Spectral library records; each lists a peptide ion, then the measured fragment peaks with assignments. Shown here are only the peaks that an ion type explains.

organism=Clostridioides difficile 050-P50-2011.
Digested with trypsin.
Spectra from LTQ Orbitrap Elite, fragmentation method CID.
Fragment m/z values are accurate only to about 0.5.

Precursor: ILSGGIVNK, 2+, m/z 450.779
199.19 | 19 a2
227.17 | 20 b2
261.19 | 2 y2
314.27 | 3 b3
360.30 | 2 y3
441.97 | 93 prec-H2O²⁺
541.44 | 1 b6
587.44 | 5 y6
640.45 | 2 b7
674.48 | 100 y7
675.47 | 24 y7 13C
754.55 | 2 b8
787.54 | 4 y8
Estimated confidence: 0.99

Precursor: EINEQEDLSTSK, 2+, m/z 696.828
335.26 | 28 y3
339.21 | 17 b3-H2O
422.26 | 61 y4
423.33 | 12 y4 13C
468.28 | 27 b4-H2O
535.33 | 23 y5
575.73 | 44 y10²⁺
596.21 | 24 b5-H2O
650.32 | 48 y6
688.04 | 13 prec-H2O²⁺
725.30 | 22 b6-H2O
779.36 | 79 y7
780.32 | 16 y7 13C
840.38 | 20 b7-H2O
907.42 | 100 y8
908.50 | 29 y8 13C
953.35 | 18 b8-H2O
1036.57 | 18 y9
1037.55 | 14 y9 13C
1150.52 | 42 y10
Estimated confidence: 0.99